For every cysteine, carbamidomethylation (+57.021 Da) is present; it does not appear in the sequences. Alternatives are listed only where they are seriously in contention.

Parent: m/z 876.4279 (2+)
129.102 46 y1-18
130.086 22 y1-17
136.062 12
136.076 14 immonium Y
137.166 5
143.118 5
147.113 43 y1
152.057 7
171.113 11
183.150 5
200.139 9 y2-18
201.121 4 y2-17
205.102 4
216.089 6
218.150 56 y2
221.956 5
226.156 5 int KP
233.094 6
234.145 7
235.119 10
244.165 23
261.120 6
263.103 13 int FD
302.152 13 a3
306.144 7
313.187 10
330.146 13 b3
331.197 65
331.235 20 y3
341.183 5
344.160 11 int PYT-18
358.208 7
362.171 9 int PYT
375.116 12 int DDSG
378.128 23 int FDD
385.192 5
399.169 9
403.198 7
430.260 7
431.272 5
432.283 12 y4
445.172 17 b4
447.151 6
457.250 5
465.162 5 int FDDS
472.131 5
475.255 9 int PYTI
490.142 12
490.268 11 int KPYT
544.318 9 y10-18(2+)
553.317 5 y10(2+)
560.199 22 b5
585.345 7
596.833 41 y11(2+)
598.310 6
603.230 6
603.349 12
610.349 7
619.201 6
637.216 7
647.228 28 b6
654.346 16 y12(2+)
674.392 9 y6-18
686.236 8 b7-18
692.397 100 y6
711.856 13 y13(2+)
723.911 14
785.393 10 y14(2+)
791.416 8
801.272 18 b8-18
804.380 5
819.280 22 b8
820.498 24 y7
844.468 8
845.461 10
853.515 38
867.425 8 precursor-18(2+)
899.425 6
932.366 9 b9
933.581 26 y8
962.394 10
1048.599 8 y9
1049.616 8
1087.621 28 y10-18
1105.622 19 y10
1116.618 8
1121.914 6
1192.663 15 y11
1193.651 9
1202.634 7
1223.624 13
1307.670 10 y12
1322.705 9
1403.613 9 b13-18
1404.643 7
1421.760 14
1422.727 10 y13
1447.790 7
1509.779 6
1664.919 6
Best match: [Gln->pyro-Glu]-QAFDDSGDLKPYTIAK (0.99)
Modified residues: cyclisation to pyroglutamate on the N-terminus
Elemental formula: C79H118N18O27
Calculated monoisotopic mass: 1750.8414 Da
Precursor mass error: -0.1 ppm
Observed mass: 1750.841 Da
Residues the ladder does not order: Q1-A2, P11-Y12

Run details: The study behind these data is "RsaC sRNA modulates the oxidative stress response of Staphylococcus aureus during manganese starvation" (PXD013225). The analysed material came from Staphylococcus aureus. Sample details: material: cytoplasmic proteins; method: label-free nanoLC-MS/MS. Protein cleavage by trypsin.